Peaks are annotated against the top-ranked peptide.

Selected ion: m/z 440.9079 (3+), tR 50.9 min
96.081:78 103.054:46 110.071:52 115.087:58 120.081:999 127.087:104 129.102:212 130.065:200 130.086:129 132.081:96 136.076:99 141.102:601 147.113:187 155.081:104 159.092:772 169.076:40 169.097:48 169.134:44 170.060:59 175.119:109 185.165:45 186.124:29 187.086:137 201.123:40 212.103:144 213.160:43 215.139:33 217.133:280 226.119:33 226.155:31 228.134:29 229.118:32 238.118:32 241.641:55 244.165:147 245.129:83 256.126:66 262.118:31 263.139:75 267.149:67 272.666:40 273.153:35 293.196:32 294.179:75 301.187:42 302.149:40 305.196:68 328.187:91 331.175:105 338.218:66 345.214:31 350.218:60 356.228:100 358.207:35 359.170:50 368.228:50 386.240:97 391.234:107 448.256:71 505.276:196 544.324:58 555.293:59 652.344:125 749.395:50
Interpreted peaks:
y(1) 147.113
y(2) 294.179
y(3) 391.234
y(4) 448.256
y(5) 505.276
y(6) 652.344
y(7) 749.395
b(1) 186.124
b(2) 273.153
b(3) 386.240
y(1)-H2O 129.102
y(1)-NH3 130.086
b(2)-NH3 256.126
b(3)-H2O 368.228
b(4)-NH3 555.293
GP-CO internal 127.087
GP internal 155.081
SL internal 201.123
GGP internal 212.103
PF-CO internal 217.133
PF internal 245.129
FGG internal 262.118
PFG internal 302.149
PFGG internal 359.170
immonium F 120.081
immonium W 159.092
Best candidate: [Carbamidomethyl]-KSLWPFGGPFK, 0.55; else K[Carbamidomethyl]SLWPFGGPFK, 0.30
Positional isomers that this scan does not fully resolve.
Measured neutral mass: 1319.702 Da

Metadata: The peptides result from digestion with trypsin. The fragments were produced by HCD.